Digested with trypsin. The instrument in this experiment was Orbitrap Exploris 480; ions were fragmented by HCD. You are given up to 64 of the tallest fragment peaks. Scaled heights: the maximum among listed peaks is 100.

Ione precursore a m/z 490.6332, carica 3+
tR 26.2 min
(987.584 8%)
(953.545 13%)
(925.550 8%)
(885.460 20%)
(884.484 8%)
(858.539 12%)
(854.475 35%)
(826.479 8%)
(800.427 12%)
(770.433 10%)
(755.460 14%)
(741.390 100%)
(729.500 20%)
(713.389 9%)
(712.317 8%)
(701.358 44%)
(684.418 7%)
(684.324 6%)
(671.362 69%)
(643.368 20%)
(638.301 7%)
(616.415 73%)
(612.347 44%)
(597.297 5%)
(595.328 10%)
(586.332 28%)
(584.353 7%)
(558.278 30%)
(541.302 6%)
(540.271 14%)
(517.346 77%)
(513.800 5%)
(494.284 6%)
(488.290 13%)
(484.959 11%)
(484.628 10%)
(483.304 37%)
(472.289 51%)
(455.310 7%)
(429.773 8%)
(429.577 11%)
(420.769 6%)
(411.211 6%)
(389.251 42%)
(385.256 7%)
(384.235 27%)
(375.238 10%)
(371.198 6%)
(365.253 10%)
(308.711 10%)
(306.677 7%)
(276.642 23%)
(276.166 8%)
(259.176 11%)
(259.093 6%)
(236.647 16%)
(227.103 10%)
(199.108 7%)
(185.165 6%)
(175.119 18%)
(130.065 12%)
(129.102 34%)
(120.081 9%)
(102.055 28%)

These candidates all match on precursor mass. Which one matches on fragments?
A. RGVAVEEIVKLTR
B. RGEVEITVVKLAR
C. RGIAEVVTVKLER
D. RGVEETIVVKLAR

The answer is A, RGVAVEEIVKLTR.

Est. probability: 99%
Assignments:
mz,ion
102.055,imm. E
175.119,y1
259.093,int(EE)
259.176,y4^2+
276.166,y2
306.677,b6^2+
308.711,y5^2+
365.253,y6^2+
371.198,b7^2+
384.235,b4
389.251,y3
420.769,y7-18^2+
429.773,y7^2+
455.310,a5
483.304,b5
484.628,precursor-18^3+
484.959,precursor-17^3+
517.346,y4
584.353,a6
612.347,b6
616.415,y5
713.389,a7
729.500,y6
741.390,b7
826.479,a8
854.475,b8
858.539,y7
925.550,a9
953.545,b9
987.584,y8
Probable co-eluting peptide: RQWSLVDNPSLR (3+, m/z 490.93): y3 375.238, y4 472.289, b4 558.278, y5 586.332, b5 671.362, y6 701.358, b6 770.433, y7 800.427, b7 885.460